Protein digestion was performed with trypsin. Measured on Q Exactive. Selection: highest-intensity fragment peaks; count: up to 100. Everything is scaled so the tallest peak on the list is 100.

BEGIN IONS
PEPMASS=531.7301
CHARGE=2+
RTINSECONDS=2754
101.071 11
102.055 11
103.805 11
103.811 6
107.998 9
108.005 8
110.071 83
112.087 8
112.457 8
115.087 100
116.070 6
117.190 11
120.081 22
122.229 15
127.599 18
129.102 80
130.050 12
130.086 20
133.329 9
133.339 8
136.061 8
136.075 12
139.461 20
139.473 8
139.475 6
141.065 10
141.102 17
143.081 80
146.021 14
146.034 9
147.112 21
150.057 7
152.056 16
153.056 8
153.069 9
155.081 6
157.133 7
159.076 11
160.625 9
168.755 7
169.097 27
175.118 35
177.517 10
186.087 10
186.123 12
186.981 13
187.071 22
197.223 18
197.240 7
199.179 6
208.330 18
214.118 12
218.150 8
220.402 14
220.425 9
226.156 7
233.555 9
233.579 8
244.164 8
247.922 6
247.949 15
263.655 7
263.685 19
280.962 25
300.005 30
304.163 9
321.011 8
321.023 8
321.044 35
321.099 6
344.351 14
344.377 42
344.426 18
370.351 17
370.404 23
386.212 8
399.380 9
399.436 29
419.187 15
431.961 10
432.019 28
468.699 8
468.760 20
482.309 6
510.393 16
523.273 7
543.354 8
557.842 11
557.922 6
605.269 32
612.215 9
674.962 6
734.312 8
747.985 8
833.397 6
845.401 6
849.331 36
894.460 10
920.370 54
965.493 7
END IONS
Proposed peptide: AAADEWDER
Estimated confidence: 0.99
Competing matches: none
Elemental formula: C44H63N13O18
Cleavages seen: 7 of 8
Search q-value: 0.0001
From protein: Acidic protein MsyB (msyB, P25738)
Position in protein: 116-124
Marked peaks:
imm(E)	102.055
imm(R-17)	112.087
a2	115.087
b2	143.081
y1	175.118
a3	186.123
b3	214.118
y2	304.163
y3	419.187
y4	605.269
y5	734.312
y6	849.331
y7	920.370